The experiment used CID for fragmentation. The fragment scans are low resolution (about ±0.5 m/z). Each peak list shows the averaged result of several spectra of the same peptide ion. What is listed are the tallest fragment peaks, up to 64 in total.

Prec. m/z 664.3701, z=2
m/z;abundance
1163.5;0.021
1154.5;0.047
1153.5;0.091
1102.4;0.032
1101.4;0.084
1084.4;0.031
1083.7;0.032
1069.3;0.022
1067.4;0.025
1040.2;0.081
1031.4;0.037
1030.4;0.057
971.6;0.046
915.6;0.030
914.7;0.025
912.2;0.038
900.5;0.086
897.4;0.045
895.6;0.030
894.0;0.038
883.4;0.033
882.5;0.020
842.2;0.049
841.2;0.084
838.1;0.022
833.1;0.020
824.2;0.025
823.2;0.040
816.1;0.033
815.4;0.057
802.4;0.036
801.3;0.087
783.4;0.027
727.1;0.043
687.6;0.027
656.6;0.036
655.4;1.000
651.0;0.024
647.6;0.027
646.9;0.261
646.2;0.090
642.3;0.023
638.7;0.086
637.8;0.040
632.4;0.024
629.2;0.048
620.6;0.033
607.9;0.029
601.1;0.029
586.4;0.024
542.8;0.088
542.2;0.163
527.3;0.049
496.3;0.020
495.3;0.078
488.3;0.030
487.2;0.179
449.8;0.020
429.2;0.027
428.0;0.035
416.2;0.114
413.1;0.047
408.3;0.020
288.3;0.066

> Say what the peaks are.
y2 +IR at 288.3, y3 +Q at 416.2, y4 +A at 487.2, y5 +V at 586.4, y7 +NT at 801.3, y8 +V at 900.5, y9 +A at 971.6, b5 at 428.0, b6 +V at 527.3, b9 +NTV at 841.2, b11 +AQ at 1040.2, b12 +I at 1153.5, y7-H2O at 783.4, y8-H2O at 882.5, y8-NH3 at 883.4, precursor-H2O++ at 655.4, y4 iso1 at 488.3, y7 iso1 at 802.4, b9 iso1 at 842.2, b12 iso1 at 1154.5

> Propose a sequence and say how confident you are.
{"AVDAAVNTVAQIR": "99%"}

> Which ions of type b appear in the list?
b5, b6, b9, b11 and b12.